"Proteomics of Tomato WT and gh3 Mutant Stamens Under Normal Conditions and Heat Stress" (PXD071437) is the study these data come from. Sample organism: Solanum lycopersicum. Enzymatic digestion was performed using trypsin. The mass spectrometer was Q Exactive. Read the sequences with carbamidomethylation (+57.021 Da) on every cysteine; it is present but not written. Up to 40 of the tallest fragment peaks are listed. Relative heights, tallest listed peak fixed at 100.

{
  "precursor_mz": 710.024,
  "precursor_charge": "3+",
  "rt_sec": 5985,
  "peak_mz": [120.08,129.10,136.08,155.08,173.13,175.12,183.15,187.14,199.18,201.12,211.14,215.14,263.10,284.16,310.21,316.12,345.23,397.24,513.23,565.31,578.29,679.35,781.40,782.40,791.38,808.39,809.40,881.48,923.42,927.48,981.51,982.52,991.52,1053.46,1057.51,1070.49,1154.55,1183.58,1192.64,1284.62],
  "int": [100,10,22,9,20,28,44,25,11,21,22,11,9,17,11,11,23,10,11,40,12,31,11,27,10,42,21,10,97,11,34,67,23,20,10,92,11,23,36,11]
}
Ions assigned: 175.12: y1, 345.23: y3, 565.31: y5, 679.35: y6, 808.39: y7, 923.42: y8, 1070.49: y9, 1183.58: y10, 1284.62: y11, 791.38: y7-NH3, 1053.46: y9-NH3, 513.23: b6-H2O, 927.48: b10-H2O, 173.13: int. SI-CO, 187.14: int. LT-CO, 201.12: int. SI, 215.14: int. LT, 263.10: int. FD, 120.08: Imm-F, 136.08: Imm-Y
Best hit: GGTDSIISLTLFDENGYGIR
P(correct): 0.90
Alternative assignments: n/a
Chemical formula: C93H146N24O33 | Share of listed intensity explained: 61% | Bond coverage: 9 of 19 | Measured neutral mass: 2127.050 Da